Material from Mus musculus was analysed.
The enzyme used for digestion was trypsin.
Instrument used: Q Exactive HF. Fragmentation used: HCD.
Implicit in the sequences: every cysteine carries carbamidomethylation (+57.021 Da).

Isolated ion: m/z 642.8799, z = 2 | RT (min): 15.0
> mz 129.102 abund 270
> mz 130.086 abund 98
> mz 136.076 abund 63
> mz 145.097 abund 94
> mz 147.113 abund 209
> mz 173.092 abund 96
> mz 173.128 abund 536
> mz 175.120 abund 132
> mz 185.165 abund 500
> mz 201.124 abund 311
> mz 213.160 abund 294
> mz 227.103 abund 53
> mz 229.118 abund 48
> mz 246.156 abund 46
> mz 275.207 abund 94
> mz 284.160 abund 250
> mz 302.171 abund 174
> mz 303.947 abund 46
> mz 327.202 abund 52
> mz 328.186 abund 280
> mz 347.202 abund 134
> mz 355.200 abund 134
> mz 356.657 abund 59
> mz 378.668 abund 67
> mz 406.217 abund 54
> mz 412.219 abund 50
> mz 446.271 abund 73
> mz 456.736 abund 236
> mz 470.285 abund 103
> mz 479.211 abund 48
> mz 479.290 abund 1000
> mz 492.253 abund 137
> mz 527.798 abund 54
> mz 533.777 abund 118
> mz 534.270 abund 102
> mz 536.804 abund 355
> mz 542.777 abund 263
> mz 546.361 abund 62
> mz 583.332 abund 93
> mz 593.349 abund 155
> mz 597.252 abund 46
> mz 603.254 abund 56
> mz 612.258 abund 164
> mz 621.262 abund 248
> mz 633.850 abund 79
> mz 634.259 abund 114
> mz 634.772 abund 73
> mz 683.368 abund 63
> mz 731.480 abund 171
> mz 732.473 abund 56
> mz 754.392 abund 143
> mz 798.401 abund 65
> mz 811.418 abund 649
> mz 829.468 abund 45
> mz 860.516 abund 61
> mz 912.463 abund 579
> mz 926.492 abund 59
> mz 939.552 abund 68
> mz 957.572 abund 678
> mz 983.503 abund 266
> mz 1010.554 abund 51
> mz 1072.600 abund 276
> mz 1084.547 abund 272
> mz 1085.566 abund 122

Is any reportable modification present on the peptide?
No, there is none to report.

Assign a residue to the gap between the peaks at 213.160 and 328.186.
A gap of 115.026 fits aspartate (D), residue mass 115.027.

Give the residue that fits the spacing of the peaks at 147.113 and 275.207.
The gap is 128.094, which matches lysine (K), residue mass 128.095.

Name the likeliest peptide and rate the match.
{"VLDPEGKGTIKK": "99%"}

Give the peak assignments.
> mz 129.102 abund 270 [y(1)-H2O]
> mz 130.086 abund 98 [y(1)-NH3]
> mz 136.076 abund 63 [unknown]
> mz 145.097 abund 94 [unknown]
> mz 147.113 abund 209 [y(1)]
> mz 173.092 abund 96 [unknown]
> mz 173.128 abund 536 [unknown]
> mz 175.120 abund 132 [unknown]
> mz 185.165 abund 500 [a(2)]
> mz 201.124 abund 311 [unknown]
> mz 213.160 abund 294 [b(2)]
> mz 227.103 abund 53 [unknown]
> mz 229.118 abund 48 [unknown]
> mz 246.156 abund 46 [unknown]
> mz 275.207 abund 94 [y(2)]
> mz 284.160 abund 250 [unknown]
> mz 302.171 abund 174 [unknown]
> mz 303.947 abund 46 [unknown]
> mz 327.202 abund 52 [unknown]
> mz 328.186 abund 280 [b(3)]
> mz 347.202 abund 134 [unknown]
> mz 355.200 abund 134 [unknown]
> mz 356.657 abund 59 [unknown]
> mz 378.668 abund 67 [unknown]
> mz 406.217 abund 54 [unknown]
> mz 412.219 abund 50 [int PEGK]
> mz 446.271 abund 73 [unknown]
> mz 456.736 abund 236 [unknown]
> mz 470.285 abund 103 [y(9)-H2O++]
> mz 479.211 abund 48 [unknown]
> mz 479.290 abund 1000 [y(9)++]
> mz 492.253 abund 137 [unknown]
> mz 527.798 abund 54 [y(10)-H2O++]
> mz 533.777 abund 118 [unknown]
> mz 534.270 abund 102 [unknown]
> mz 536.804 abund 355 [y(10)++]
> mz 542.777 abund 263 [unknown]
> mz 546.361 abund 62 [y(5)]
> mz 583.332 abund 93 [unknown]
> mz 593.349 abund 155 [y(11)++]
> mz 597.252 abund 46 [unknown]
> mz 603.254 abund 56 [unknown]
> mz 612.258 abund 164 [unknown]
> mz 621.262 abund 248 [unknown]
> mz 633.850 abund 79 [unknown]
> mz 634.259 abund 114 [unknown]
> mz 634.772 abund 73 [unknown]
> mz 683.368 abund 63 [unknown]
> mz 731.480 abund 171 [y(7)]
> mz 732.473 abund 56 [unknown]
> mz 754.392 abund 143 [unknown]
> mz 798.401 abund 65 [unknown]
> mz 811.418 abund 649 [unknown]
> mz 829.468 abund 45 [unknown]
> mz 860.516 abund 61 [y(8)]
> mz 912.463 abund 579 [unknown]
> mz 926.492 abund 59 [unknown]
> mz 939.552 abund 68 [unknown]
> mz 957.572 abund 678 [y(9)]
> mz 983.503 abund 266 [unknown]
> mz 1010.554 abund 51 [b(10)]
> mz 1072.600 abund 276 [y(10)]
> mz 1084.547 abund 272 [unknown]
> mz 1085.566 abund 122 [unknown]
Looks chimeric with: SLTATGGNHVTAR (2+), giving y(1) at 175.120, b(2) at 201.124, y(2) at 246.156, b(3) at 302.171, y(3) at 347.202, y(4) at 446.271, y(5) at 583.332, y(7) at 754.392, y(8) at 811.418, y(9) at 912.463, y(10) at 983.503, y(11) at 1084.547